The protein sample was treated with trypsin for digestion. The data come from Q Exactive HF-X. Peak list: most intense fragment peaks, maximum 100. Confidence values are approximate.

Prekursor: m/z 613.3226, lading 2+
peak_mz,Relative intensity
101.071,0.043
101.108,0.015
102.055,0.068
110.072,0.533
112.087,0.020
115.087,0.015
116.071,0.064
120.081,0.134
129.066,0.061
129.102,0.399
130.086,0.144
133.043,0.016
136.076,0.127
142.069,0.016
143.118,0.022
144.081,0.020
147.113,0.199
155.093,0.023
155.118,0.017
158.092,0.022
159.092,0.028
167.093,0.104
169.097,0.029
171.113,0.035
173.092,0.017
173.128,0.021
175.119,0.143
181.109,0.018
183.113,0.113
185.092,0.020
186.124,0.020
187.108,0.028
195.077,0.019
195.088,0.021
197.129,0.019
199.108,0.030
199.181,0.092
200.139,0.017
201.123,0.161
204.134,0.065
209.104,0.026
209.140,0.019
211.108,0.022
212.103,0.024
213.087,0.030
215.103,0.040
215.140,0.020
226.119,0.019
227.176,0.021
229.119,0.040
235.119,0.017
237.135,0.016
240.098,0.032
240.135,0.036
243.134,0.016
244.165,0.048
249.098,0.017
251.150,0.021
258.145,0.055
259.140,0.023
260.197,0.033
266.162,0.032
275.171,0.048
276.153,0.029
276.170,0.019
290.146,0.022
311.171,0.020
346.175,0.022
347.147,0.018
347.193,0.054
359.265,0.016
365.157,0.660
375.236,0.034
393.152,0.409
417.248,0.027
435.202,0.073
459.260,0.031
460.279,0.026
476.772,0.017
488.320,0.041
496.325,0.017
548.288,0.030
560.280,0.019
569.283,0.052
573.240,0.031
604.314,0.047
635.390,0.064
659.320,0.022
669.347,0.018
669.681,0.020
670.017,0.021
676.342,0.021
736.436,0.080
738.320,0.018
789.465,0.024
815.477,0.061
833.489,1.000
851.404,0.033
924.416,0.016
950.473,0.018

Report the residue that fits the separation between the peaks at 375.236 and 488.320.
Gap: 113.084 | Match: leucine or isoleucine (L/I) | Residue mass: 113.084

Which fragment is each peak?
y1 = 175.119, y2 = 276.170, y3 = 375.236, y4 = 488.320, y5 = 635.390, y6 = 736.436, y7 = 833.489, y7++ = 417.248, b4 = 393.152, b7 = 738.320, b8 = 851.404, b9 = 950.473, y1-NH3 = 158.092, y2-NH3 = 259.140, y7-H2O = 815.477, y8-H2O++ = 476.772, b6-H2O = 573.240, a4 = 365.157, prec-H2O++ = 604.314, int. GH-CO = 167.093, int. PT-CO = 171.113, int. VT-CO = 173.128, int. VT-H2O = 183.113, int. GH = 195.088, int. PT = 199.108, int. VT = 201.123, int. HP = 235.119, int. PTF = 346.175, int. PTFL = 459.260, immonium Q = 101.071, immonium H = 110.072, immonium R-NH3 = 112.087, immonium F = 120.081

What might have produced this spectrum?
#1 [-17.0265]-QSGHPTFLVTR	99%

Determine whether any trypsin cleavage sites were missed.
No site was missed.

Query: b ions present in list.
b4, b7, b8 and b9.